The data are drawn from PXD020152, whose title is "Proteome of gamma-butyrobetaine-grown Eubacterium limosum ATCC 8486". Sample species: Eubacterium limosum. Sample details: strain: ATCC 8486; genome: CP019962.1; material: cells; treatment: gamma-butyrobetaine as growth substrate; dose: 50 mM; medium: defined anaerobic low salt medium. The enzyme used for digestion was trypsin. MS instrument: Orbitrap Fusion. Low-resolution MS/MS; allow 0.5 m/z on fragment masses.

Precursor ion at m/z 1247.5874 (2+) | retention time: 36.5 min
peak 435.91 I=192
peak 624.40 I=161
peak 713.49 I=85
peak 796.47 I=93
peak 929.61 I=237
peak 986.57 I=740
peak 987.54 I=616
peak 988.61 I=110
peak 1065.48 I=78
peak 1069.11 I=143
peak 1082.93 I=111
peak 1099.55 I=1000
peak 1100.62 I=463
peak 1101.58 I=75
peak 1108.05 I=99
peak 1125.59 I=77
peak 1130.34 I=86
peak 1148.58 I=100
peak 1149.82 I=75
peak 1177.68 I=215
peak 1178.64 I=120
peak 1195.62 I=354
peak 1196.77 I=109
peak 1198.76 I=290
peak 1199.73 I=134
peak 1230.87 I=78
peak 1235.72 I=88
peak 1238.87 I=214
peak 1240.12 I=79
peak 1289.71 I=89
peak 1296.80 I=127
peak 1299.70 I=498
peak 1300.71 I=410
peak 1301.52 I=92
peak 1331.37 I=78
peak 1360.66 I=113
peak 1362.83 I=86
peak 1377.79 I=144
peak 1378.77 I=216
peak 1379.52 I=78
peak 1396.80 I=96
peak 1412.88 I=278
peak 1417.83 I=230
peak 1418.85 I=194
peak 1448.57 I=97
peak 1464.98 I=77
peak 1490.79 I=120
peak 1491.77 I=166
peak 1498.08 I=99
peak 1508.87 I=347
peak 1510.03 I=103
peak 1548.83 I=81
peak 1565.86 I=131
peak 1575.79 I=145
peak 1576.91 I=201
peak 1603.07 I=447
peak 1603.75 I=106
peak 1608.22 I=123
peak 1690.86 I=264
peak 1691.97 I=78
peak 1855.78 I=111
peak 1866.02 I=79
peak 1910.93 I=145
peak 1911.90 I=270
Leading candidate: QAAEALGYDYITVLGSEDYYPR
Est. probability: 90%
Modified residues: none
Calculated monoisotopic mass: 2493.1700 Da
Precursor error: -3.9 ppm
Bond coverage: 10 of 21
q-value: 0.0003
Precursor neutral mass: 2493.160 Da
Order not fixed by the main ion series: Q1-L6, G7-Y8, S16-E17, D18-R22
Fragment matches: 624.40 = b7-17 | 713.49 = y5 | 929.61 = y7 | 986.57 = y8 | 1065.48 = b10-17 | 1099.55 = y9 | 1100.62 = y9 iso1 | 1177.68 = b11-18 | 1195.62 = b11 | 1196.77 = b11 iso1 | 1198.76 = y10 | 1199.73 = y10 iso1 | 1238.87 = precursor-18^2 | 1296.80 = b12 | 1299.70 = y11 | 1300.71 = y11 iso1 | 1377.79 = b13-18 | 1378.77 = b13-17 | 1412.88 = y12 | 1490.79 = b14-18 | 1491.77 = b14-17 | 1508.87 = b14 | 1510.03 = b14 iso1 | 1548.83 = b15-17 | 1565.86 = b15 | 1575.79 = y13 | 1690.86 = y14 | 1691.97 = y14 iso1 | 1910.93 = y16